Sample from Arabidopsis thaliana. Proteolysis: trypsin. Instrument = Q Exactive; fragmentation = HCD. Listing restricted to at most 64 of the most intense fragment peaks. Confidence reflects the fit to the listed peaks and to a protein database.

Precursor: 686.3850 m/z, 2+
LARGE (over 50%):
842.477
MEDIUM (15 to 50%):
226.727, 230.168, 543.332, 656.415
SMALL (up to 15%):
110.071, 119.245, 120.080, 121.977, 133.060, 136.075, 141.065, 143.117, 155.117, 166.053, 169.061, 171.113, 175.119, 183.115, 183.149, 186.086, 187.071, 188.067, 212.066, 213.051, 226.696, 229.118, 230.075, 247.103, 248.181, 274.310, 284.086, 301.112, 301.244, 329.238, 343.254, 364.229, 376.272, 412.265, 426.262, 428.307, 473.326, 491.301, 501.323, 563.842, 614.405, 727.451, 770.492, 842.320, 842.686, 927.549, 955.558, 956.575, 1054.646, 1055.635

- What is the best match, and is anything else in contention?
  [+229.1629]-VVDLADIVANN 99%

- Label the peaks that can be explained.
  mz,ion
133.06,y1
143.12,VA-CO internal
171.11,VA internal
186.09,AN internal
187.07,AD internal
229.12,DL internal
230.08,y2-NH3
230.17,tag ion
247.10,y2
301.11,y3-NH3
301.24,a1
329.24,b1
428.31,b2
543.33,b3
656.42,b4
727.45,b5
842.48,b6
955.56,b7
956.58,b7 13C

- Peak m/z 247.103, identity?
  m/z 247.103, ion y2, the last 2 residues (NN), charge 1+.